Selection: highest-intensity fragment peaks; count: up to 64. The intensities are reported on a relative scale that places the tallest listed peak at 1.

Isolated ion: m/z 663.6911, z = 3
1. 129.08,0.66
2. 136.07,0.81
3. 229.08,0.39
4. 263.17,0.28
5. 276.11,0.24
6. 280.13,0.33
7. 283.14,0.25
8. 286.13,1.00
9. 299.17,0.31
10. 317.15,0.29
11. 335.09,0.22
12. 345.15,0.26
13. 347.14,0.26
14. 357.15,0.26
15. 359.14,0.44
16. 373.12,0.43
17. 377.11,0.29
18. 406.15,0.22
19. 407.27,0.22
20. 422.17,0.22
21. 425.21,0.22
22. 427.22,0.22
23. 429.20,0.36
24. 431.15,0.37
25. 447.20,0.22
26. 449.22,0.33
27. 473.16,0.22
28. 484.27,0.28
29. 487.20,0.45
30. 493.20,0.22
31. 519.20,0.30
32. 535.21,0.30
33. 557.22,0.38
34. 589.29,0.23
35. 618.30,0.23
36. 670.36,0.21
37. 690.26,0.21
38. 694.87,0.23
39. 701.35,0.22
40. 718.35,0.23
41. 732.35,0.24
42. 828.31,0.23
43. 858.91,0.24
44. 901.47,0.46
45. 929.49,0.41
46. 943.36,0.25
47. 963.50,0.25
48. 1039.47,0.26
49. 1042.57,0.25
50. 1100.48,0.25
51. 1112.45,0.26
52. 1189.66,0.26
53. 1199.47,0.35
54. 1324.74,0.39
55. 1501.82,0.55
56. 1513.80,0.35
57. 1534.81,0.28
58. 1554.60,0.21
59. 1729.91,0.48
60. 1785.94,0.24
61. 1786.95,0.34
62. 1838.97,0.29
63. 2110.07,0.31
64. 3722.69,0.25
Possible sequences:
- KMRMATPLLM(ox)QALPMGAL (moderate)
- KM(ox)RMATPLLMQALPMGAL (very low)
- KMRM(ox)ATPLLMQALPMGAL (very low)
The site of the modification is ambiguous.
From protein: HLA class II histocompatibility antigen gamma chain (CD74, P04233) | Residues: 106-123 | Taxon: Homo sapiens | Precursor neutral mass: 1988.051 Da
Annotated peaks, assuming the first:
618.30: b5
694.87: b12^2
701.35: b6-18
929.49: b8
1042.57: b9
1189.66: b10
1324.74: b12-64
1501.82: b13
1729.91: b15
1786.95: b16

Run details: Sampled organism(s): Homo sapiens. Experimental condition: run type: fraction series; strain: IHW09023; material: HLA-homozygous B lymphoblastoid cells; medium: RPMI with 15% fetal bovine serum and sodium pyruvate; extract: HLA-DQ-bound peptides (SPVL3 antibody affinity eluate); fraction: RP-HPLC fraction 27. The spectra come from peptides that were not subjected to protease digestion. Acquired on TripleTOF 5600.